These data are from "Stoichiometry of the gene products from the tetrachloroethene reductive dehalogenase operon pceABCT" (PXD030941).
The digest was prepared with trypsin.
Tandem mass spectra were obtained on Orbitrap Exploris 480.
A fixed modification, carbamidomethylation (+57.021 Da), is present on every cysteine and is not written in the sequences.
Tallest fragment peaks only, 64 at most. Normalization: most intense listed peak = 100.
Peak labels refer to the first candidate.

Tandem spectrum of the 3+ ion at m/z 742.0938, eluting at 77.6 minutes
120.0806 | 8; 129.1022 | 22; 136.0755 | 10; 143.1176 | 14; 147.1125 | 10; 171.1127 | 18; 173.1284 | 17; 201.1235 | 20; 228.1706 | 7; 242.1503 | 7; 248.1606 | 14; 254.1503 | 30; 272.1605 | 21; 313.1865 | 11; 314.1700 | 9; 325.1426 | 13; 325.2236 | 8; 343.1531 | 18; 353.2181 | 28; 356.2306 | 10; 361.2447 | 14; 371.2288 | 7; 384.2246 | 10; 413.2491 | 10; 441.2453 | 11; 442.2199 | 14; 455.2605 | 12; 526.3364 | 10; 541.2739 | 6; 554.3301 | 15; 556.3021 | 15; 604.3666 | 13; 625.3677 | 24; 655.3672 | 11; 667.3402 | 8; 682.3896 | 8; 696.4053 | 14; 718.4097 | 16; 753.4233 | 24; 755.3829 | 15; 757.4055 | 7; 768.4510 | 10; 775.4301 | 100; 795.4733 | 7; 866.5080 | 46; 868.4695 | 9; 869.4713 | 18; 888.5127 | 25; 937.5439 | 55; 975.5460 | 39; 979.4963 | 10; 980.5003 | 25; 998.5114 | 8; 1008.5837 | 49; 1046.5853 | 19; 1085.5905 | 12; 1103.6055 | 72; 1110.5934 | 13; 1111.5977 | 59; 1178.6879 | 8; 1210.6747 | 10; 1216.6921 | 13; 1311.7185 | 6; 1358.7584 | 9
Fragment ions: 147.1125 [y1]; 248.1606 [y2]; 361.2447 [y3]; 604.3666 [y6]; 718.4097 [y7]; 775.4301 [y8]; 888.5127 [y9]; 975.5460 [y10]; 1046.5853 [y11]; 1103.6055 [y12]; 1216.6921 [y13]; 1358.7584 [y15]; 313.1865 [b4]; 384.2246 [b5]; 441.2453 [b6]; 554.3301 [b7]; 625.3677 [b8]; 696.4053 [b9]; 753.4233 [b10]; 866.5080 [b11]; 937.5439 [b12]; 1008.5837 [b13]; 1178.6879 [b15]; 129.1022 [y1-H2O]; 1085.5905 [y12-H2O]; 228.1706 [a3]; 356.2306 [a5]; 413.2491 [a6]; 526.3364 [a7]; 143.1176 [int. LG-CO]; 171.1127 [int. LG]; 173.1284 [int. SL-CO]; 201.1235 [int. SL]; 242.1503 [int. ALG]; 254.1503 [int. ASL-H2O]; 272.1605 [int. ASL]
Top hit: AALGAGIAAGLAALGASLGNGSVITK
Estimated confidence: 0.99
Formula: C97H170N28O31; Explained intensity: 68%; Cleavages seen: 20 of 25; Specificity: one end was not made by the enzyme; Stretches of unproven order: A1-G4, G21-V23